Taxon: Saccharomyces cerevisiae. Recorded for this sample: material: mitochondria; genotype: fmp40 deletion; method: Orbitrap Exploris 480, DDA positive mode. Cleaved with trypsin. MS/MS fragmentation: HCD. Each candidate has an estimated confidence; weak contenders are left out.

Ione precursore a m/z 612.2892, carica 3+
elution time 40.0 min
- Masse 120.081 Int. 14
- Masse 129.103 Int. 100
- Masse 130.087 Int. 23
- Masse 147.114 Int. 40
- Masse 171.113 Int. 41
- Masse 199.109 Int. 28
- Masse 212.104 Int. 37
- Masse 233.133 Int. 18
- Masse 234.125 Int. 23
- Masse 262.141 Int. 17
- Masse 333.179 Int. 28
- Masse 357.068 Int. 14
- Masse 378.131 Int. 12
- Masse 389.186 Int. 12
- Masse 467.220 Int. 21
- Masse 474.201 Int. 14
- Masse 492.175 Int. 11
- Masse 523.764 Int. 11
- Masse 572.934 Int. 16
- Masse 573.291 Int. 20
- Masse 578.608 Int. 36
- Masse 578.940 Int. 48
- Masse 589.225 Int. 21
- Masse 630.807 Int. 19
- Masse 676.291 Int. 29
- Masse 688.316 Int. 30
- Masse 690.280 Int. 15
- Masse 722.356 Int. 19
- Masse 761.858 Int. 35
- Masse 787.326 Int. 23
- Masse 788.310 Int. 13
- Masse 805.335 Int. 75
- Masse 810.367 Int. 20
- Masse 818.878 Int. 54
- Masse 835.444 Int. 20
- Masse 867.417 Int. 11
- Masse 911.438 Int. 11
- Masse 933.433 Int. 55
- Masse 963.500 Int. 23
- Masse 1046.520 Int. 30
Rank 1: TPNFDDVLKENNDADK
Probability correct: 0.99
Modifications: none
Chemical formula: C77H119N21O31
Monoisotopic mass: 1833.8381 Da
Error: +4.2 ppm
From protein: Cytochrome b-c1 complex subunit Rieske, mitochondrial (RIP1, P08067)
Residues: 36-51
Assignments: {"147.114": "y1", "262.141": "y2", "333.179": "y3", "676.291": "y6", "805.335": "y7", "933.433": "y8", "467.220": "y8²⁺", "1046.520": "y9", "523.764": "y9²⁺", "573.291": "y10²⁺", "630.807": "y11²⁺", "688.316": "y12²⁺", "761.858": "y13²⁺", "818.878": "y14²⁺", "867.417": "y15²⁺", "578.608": "y15³⁺", "199.109": "b2", "690.280": "b6", "129.103": "y1-H2O", "130.087": "y1-NH3", "787.326": "y7-H2O", "788.310": "y7-NH3", "810.367": "y14-NH3²⁺", "171.113": "a2", "212.104": "int(PN)", "378.131": "int(FDD)", "474.201": "int(PNFD)", "492.175": "int(NFDD)", "589.225": "int(PNFDD)", "120.081": "Imm-F", "578.940": "y15³⁺ 13C"}